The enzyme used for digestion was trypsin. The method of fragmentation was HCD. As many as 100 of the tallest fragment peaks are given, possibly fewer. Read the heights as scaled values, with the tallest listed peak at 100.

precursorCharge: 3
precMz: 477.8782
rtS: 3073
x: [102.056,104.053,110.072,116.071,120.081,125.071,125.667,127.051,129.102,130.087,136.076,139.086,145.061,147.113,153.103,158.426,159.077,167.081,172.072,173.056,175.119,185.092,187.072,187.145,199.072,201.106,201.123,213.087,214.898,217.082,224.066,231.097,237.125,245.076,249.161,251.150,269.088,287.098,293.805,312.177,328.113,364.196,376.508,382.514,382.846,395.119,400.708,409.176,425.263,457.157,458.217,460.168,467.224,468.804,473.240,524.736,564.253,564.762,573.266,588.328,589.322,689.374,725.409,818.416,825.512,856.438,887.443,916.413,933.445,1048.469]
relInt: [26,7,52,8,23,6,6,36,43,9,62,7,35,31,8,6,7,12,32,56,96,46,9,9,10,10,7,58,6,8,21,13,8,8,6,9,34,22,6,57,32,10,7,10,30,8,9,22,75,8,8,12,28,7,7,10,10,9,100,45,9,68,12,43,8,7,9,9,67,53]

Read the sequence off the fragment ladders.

The precursor m/z of 477.8782 at charge 3+ translates to a neutral mass of 1430.613 Da.

The y series goes from the C-terminus, and its starting value is water plus a proton (19.018):
y1 175.119: +156.101 = R
y2 312.177: +137.058 = H
y3 425.263: +113.086 = L/I
y4 588.328: +163.065 = Y
y5 689.374: +101.046 = T
y6 818.416: +129.042 = E
y7 933.445: +115.029 = a mass that would fit D
y8 1048.469: +115.024 = D
Remaining mass between the last y ion and MH+: 383.15 = a gap (residues unknown)

Starting from a proton (1.007), the b series reads from the N-terminus:
b2 173.056: +172.049 = a gap consistent with D + G
b3 287.098: +114.042 = N

Across the two ladders, b 287.098 to the complement of y 1048.469: 97.06 = P

Putting the steps together: (172.049 Da)NPD(115.029 Da)ETYLHR. This is not a full sequence. L stands for leucine or isoleucine, which have the same mass.

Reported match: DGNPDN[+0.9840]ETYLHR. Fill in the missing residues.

172.049 Da is DG, whose residues add up to 172.048.
115.029 Da is N[+0.9840], whose residues add up to 115.027.
Calculated mass 1430.606 Da; observed 1430.613 Da.

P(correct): 99%
Assignments: 573.266 (y9++), 175.119 (y1), 425.263 (y3), 689.374 (y5), 933.445 (y7), 136.076 (immonium Y), 213.087 (internal-PD), 312.177 (y2), 173.056 (b2), 1048.469 (y8), 110.072 (immonium H), 185.092 (internal-PD-CO), 588.328 (y4), 818.416 (y6), 145.061 (a2), 269.088 (b3-H2O), 172.072 (internal-GN), 328.113 (internal-PDN[+0.9840]), 467.224 (y7++), 102.056 (immonium E), 287.098 (b3), 231.097 (internal-ET), 382.514 (y9+++), 524.736 (y8++), 916.413 (y7-NH3), 400.708 (y6-H2O++), 251.150 (internal-LH), 217.082 (internal-N[+0.9840]E-CO), 245.076 (internal-N[+0.9840]E), 458.217 (y7-H2O++), 457.157 (internal-PDN[+0.9840]E)